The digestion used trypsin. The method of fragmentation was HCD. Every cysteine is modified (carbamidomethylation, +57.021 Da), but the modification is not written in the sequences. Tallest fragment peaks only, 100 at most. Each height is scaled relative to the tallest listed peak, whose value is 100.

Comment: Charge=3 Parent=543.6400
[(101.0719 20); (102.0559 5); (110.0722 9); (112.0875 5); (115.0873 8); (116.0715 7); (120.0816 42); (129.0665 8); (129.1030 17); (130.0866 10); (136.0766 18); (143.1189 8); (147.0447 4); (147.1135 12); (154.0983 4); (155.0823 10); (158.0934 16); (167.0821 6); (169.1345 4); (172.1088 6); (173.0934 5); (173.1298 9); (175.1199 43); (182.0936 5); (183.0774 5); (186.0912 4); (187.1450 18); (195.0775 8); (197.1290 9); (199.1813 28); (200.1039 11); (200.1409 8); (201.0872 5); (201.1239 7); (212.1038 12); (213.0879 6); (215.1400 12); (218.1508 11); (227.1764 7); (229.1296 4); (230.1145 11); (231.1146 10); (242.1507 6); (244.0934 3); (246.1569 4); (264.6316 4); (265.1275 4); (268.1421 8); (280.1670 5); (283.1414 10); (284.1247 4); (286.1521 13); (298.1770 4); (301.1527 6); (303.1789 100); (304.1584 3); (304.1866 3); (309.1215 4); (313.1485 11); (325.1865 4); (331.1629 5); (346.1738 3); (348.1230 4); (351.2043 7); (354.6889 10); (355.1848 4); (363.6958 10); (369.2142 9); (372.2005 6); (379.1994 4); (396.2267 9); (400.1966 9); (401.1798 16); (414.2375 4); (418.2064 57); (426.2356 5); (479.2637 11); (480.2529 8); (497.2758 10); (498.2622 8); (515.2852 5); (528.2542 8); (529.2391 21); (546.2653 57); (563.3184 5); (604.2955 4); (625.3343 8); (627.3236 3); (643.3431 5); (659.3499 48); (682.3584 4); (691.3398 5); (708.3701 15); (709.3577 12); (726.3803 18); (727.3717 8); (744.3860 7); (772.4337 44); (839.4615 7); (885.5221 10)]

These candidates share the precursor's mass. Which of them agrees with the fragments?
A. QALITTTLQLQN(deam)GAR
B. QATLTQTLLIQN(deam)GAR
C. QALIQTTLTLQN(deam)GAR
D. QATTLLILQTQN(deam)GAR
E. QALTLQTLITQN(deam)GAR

Select B (QATLTQTLLIQN(deam)GAR).

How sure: 99%
Marked peaks:
101.0719  a1
112.0875  immonium R-NH3
129.0665  int(GA)
155.0823  int(AT-H2O)
158.0934  y1-NH3
172.1088  a2
173.0934  int(AT)
175.1199  y1
182.0936  b2-H2O
183.0774  b2-NH3
187.1450  int(TL-CO)
197.1290  int(TL-H2O)
199.1813  int(LL-CO)
200.1039  b2
212.1038  int(TQ-H2O)
215.1400  int(TL)
227.1764  int(LL)
229.1296  y2-NH3
230.1145  int(TQ)
242.1507  int(IQ)
244.0934  int(QN(deam))
246.1569  y2
283.1414  b3-H2O
284.1247  b3-NH3
286.1521  y3-NH3
301.1527  b3
303.1789  y3
331.1629  int(TQT)
396.2267  b4-H2O
400.1966  y4-H2O
401.1798  y4-NH3
414.2375  b4
418.2064  y4
497.2758  b5-H2O
498.2622  b5-NH3
515.2852  b5
529.2391  y5-NH3
546.2653  y5
625.3343  b6-H2O
643.3431  b6
659.3499  y6
726.3803  b7-H2O
727.3717  b7-NH3
744.3860  b7
772.4337  y7
839.4615  b8-H2O
885.5221  y8